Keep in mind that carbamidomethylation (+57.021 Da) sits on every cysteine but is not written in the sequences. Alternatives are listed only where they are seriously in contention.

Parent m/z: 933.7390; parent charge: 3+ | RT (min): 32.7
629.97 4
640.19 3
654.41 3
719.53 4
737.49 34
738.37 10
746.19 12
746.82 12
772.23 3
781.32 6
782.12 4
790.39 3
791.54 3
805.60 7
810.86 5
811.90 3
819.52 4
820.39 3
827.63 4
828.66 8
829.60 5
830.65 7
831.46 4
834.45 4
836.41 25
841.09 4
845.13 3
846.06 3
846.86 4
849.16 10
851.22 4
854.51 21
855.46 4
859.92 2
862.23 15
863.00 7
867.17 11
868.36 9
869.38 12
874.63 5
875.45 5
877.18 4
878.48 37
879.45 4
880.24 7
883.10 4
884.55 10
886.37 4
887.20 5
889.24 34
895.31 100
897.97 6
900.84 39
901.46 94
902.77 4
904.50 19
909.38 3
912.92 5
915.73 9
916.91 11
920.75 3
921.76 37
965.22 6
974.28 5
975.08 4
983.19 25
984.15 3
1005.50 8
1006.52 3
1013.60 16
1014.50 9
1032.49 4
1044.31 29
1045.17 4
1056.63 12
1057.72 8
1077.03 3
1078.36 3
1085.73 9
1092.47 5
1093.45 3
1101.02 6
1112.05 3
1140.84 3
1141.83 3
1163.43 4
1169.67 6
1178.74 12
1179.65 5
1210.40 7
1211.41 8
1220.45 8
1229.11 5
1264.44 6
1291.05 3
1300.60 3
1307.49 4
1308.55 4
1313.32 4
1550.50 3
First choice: AEAATGEGSRNPS[+79.9663]PSSGASTS[+79.9663]PPGPTLR
Chance of being right: 95%
Modifications: phosphorylation on S13 and phosphorylation on S21
Error: +1.5 ppm
Explained intensity: 42%
Backbone bonds with an ion: 10 of 27
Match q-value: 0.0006
Measured neutral mass: 2798.195 Da
Order not fixed by the main ion series: A1-E2, A3-T5, G6-E7, G8-S9, R10-N11, P12-S13, P14-A18, P22-R28
Interpreted peaks: 737.49 -> y(7), 904.50 -> y(8) +S[+79.9663], 1005.50 -> y(9) +T, 1092.47 -> y(10) +S, 878.48 -> y(17)(2+), 1013.60 -> y(19)(2+) +RN, 1085.73 -> y(21)(2+) +GS, 1178.74 -> y(23)(2+) +GE, 867.17 -> y(26)(3+) +AAT, 1044.31 -> b(11), 1308.55 -> b(13) +PS[+79.9663], 854.51 -> b(18)(2+), 869.38 -> y(17)-H2O(2+), 805.60 -> b(18)-H3PO4(2+), 849.16 -> b(19)-H3PO4(2+), 889.24 -> b(19)-H2O(2+), 983.19 -> b(21)-H3PO4(2+), 746.82 -> b(15)(2+) or y(15)(2+), 901.46 -> precursor-H3PO4(3+), 738.37 -> y(7) 13C, 1006.52 -> y(9) 13C, 1045.17 -> b(11) 13C, 1093.45 -> y(10) 13C

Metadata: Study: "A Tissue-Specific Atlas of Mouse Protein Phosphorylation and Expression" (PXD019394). organism=Mus musculus. Proteins were proteolysed with trypsin. Instrument: LTQ Orbitrap (fragmentation by CID). MS2 resolution: low (0.5 m/z tolerance).